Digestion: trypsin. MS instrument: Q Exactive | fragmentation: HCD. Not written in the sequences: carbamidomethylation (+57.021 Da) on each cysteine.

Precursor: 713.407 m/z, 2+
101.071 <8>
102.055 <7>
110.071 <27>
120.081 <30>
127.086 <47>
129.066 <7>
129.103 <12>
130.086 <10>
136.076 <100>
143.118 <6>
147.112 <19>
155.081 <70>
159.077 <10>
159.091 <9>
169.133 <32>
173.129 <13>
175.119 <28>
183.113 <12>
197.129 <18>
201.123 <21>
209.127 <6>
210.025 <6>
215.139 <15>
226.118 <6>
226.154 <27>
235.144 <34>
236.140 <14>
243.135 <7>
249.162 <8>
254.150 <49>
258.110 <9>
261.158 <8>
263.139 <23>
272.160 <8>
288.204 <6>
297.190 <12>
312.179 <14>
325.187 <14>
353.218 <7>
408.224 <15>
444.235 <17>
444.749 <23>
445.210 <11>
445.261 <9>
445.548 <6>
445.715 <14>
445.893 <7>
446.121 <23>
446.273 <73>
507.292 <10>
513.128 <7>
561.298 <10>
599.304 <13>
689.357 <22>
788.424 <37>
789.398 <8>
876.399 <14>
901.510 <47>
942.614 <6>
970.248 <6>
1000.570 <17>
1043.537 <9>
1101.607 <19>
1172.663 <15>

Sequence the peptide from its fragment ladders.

The precursor at m/z 713.407 with charge 2+ has a neutral mass of 1424.799 Da.

y ions, from the C-terminus, starting at water plus a proton (19.018):
y1 175.119: +156.101 = R
y2 288.204: +113.085 = L/I
y4 446.273: +158.069 = a gap, perhaps A + S, or G + T
y5 561.298: +115.025 = D
y6 689.357: +128.059 = Q
y7 788.424: +99.067 = V
y8 901.510: +113.086 = L/I
y9 1000.570: +99.060 = V
y11 1172.663: +172.093 = a gap, perhaps A + T
The last y ion falls 253.14 short of MH+, which corresponds to a gap, perhaps P + R

b series | from N-terminus | start H+ (1.007):
b2 155.081: +154.074 = a gap, perhaps G + P
b3 254.150: +99.069 = V
b4 325.187: +71.037 = A

b 325.187 plus y 1000.570 differs from the neutral mass plus two protons by 101.06 = T

What the steps support is [154.074 Da]VATVLVQD[158.069 Da]LR; they leave the rest open. Any L could be I.

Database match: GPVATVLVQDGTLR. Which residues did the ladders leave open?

Gap 154.074 -> GP (154.074)
Gap 158.069 -> GT (158.069)
Whole peptide: calculated 1424.799 Da, measured 1424.799.

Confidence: high, 99%
Labelled peaks:
101.071 immonium Q
127.086 a2
155.081 b2
159.077 internal-GT
169.133 internal-PV-CO
173.129 internal-TV-CO
175.119 y1
183.113 internal-TV-H2O
197.129 internal-PV
201.123 internal-TV
215.139 internal-TL
226.154 a3
236.140 b3-H2O
254.150 b3
272.160 internal-VAT
288.204 y2
297.190 a4
325.187 b4
408.224 b5-H2O
446.273 y4
507.292 b6-H2O
561.298 y5
689.357 y6
788.424 y7
901.510 y8
1000.570 y9
1172.663 y11